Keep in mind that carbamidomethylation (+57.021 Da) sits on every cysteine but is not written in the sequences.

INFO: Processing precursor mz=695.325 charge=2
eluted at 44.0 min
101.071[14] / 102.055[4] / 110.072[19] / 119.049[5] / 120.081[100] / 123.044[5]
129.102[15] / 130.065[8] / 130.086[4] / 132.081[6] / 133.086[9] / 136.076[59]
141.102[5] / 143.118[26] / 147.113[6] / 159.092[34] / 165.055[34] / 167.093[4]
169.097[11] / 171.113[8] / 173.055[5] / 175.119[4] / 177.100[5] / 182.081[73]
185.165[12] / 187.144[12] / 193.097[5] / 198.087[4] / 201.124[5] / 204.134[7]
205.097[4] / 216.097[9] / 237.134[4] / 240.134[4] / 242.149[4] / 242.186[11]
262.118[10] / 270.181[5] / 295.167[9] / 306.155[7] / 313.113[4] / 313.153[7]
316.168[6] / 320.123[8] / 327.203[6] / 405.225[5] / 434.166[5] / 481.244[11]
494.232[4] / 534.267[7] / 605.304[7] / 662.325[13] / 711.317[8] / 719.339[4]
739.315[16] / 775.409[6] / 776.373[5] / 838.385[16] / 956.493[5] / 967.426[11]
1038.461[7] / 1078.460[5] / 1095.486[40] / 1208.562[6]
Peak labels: imm E (102.055); imm H (110.072); imm F (120.081); imm Y (136.076); int. PA-CO (141.102); int. GL-CO (143.118); int. PA (169.097); int. GL (171.113); b2 (173.055); y1 (182.081); int. GF (205.097); int. HV (237.134); int. AGL (242.149); int. FN (262.118); y2 (295.167); int. PAH (306.155); b3 (320.123); int. PAHV (405.225); b4 (434.166); int. PAHVE (534.267); int. PAHVEA (605.304); a7 (711.317); b7 (739.315); b8 (838.385); y9 (956.493); b9 (967.426); b10 (1038.461); b11-NH3 (1078.460); b11 (1095.486); b12 (1208.562)
Shortlist:
1. DGFNPAHVEAGLY, probability 0.99
Calculated mass: 1388.6361 Da; Explained intensity: 63%; Observed mass: 1388.635 Da; Cleavage: one end was not made by the enzyme

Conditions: Runs compare knockout and wild-type samples across two acquisition batches. The later batch pairs liver and lung samples from individual knockout and wild-type animals; the earlier batch splits samples into H and L groups. Sample conditions: material: lung. The peptides result from digestion with trypsin. Note that fragmentation was by HCD.